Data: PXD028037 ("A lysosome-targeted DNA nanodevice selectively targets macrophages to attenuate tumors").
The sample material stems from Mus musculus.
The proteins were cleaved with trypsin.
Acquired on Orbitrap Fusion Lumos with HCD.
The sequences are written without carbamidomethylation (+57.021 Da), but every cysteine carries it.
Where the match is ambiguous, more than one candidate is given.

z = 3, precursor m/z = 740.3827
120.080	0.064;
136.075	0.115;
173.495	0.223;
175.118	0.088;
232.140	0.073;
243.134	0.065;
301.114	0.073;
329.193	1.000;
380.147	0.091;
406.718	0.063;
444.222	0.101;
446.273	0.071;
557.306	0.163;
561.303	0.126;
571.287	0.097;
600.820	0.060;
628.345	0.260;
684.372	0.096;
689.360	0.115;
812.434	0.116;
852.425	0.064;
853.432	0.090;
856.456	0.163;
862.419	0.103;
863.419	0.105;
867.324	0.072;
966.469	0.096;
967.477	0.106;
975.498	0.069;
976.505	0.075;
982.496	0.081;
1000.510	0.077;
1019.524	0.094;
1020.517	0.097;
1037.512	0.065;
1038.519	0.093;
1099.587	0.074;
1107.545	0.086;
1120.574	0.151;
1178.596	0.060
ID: LREGDIQSTVTYDLALDPGR - near certain
Mods: none | Elemental formula: C95H155N27O34 | Theoretical neutral mass: 2218.1230 Da | Precursor error: +1.5 ppm | Matched intensity: 63% | Residues whose order the peaks leave open: L1-D5, S8-T9, D13-L14
Annotated peaks: [(136.075, "imm. Y"), (175.118, "y1"), (232.140, "y2"), (329.193, "y3"), (380.147, "internal-TYD"), (406.718, "b7(2+)"), (444.222, "y4"), (557.306, "y5"), (571.287, "b5"), (600.820, "b11(2+)"), (628.345, "y6"), (684.372, "b6"), (812.434, "b7"), (856.456, "y8"), (966.469, "y18-H2O(2+)"), (982.496, "b9-H2O"), (1000.510, "b9"), (1019.524, "y9"), (1099.587, "b10"), (1120.574, "y10")]
Probably mixed in: EM(ox)EENFALEAANYQDTIGR (3+), giving y4 446.273, y5 561.303, y6 689.360, y7 852.425, b7 867.324, y9 1037.512